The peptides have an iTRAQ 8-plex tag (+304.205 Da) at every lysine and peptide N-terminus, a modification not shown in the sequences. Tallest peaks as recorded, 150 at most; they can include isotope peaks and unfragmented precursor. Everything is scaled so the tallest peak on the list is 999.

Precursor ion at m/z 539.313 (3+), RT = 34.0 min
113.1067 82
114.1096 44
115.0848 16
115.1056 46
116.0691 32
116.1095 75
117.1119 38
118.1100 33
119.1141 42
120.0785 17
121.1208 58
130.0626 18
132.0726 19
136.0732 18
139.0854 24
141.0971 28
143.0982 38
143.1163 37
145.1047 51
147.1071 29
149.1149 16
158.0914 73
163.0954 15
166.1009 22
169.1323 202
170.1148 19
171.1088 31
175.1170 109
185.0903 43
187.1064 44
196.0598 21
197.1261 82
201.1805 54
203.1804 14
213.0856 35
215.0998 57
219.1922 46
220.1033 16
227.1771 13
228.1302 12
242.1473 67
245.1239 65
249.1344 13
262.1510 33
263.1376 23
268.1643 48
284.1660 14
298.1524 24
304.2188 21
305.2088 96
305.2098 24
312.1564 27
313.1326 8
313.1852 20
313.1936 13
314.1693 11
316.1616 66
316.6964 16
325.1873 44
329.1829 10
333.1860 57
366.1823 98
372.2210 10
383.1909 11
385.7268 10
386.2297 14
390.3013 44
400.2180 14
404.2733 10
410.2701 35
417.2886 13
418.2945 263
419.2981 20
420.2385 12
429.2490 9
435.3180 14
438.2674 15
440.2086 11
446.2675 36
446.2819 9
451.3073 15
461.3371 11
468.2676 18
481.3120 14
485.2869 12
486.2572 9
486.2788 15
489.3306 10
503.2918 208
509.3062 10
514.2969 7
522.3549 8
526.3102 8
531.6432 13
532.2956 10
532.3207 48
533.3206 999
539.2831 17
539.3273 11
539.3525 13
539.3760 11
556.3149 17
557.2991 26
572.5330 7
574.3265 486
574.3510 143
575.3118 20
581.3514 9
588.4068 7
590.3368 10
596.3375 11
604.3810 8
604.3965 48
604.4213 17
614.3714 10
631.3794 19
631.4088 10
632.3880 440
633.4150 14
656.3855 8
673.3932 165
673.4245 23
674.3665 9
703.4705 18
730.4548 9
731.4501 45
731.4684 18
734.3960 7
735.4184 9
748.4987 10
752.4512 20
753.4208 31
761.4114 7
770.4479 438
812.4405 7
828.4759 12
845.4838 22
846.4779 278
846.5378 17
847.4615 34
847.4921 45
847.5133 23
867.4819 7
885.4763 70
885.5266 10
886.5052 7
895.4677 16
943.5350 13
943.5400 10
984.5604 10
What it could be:
1) IDVVDPVAGLASR, 0.99
Mods: only the fixed ones | Formula: C64[13C]7H122N19[15N]O22 | Monoisotopic mass: 1614.9248 Da | Share of listed intensity explained: 73% | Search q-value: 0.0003 | Protein match: Peptide ABC transporter substrate-binding protein (TEU_03185, A0A097QSJ9) | Neutral mass: 1614.917 Da | Order taken from the database: none
Labelled peaks: y1 (175.1170), y2 (262.1510), y3 (333.1860), y4 (446.2675), y5 (503.2918), y6 (574.3265), y7 (673.3932), y8 (770.4479), y8++ (385.7268), y9 (885.4763), y12+++ (400.2180), b1 (418.2945), b2 (533.3206), b3 (632.3880), b4 (731.4501), b5 (846.4779), b6 (943.5350), y1-NH3 (158.0914), y2-NH3 (245.1239), y3-NH3 (316.1616), y4-NH3 (429.2490), y5-H2O (485.2869), y5-NH3 (486.2572), y6-H2O (556.3149), y6-NH3 (557.2991), y8-NH3 (753.4208), b3-H2O (614.3714), b5-H2O (828.4759), a1 (390.3013), a3 (604.3965), internal-PV-CO (169.1323), internal-DP-CO (185.0903), internal-DV-CO (187.1064), internal-PV (197.1261), internal-DP (213.0856), internal-DV (215.0998), internal-AGL (242.1473), internal-PVA (268.1643), internal-VDP (312.1564), internal-AGLA (313.1852), internal-DVV (314.1693), internal-PVAG (325.1873), internal-GLAS (329.1829), internal-DPVA (383.1909), internal-PVAGL (438.2674), internal-PVAGLA (509.3062), whole tag (305.2098), reporter (113.1067), reporter (114.1096), reporter (115.1056), reporter (116.1095), reporter (117.1119), reporter (118.1100), reporter (119.1141), reporter (121.1208), b1 13C (419.2981)

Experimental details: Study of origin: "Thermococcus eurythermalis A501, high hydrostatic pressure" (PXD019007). The sample originates from Thermococcus eurythermalis. Recorded for this sample: strain: A501; material: cells; medium: Thermococcales rich medium; genome: CP008887-CP008888. enzyme=trypsin. Spectra from TripleTOF 5600.